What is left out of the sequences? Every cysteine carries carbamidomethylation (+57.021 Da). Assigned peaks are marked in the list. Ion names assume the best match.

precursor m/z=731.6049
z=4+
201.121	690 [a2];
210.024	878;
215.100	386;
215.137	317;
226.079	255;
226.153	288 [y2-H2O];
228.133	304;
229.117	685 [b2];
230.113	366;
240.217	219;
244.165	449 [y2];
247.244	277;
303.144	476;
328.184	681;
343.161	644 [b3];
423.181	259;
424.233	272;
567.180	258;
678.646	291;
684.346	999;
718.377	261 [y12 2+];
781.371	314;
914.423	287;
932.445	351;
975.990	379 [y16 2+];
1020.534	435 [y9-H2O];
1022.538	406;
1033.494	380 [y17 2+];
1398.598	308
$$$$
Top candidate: VENVWTEDSWNQFLHELETGHKPK [0.90]
Mass error: -1.1 ppm
Share of listed intensity explained: 35%
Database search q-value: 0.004
Organism: Mus musculus
Neutral mass: 2922.390 Da

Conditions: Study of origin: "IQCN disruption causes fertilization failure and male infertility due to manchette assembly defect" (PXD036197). The sample was taken from Mus musculus. Conditions of this sample: strain: C57BL/6J; material: testis; time: 8 weeks of age; extract: calmodulin immunoprecipitation eluate. The peptides come from proteins digested with trypsin. For these measurements the instrument was Q Exactive HF. Peaks come from MaxQuant's processed lists, in which most multiply charged fragments are given as 1+.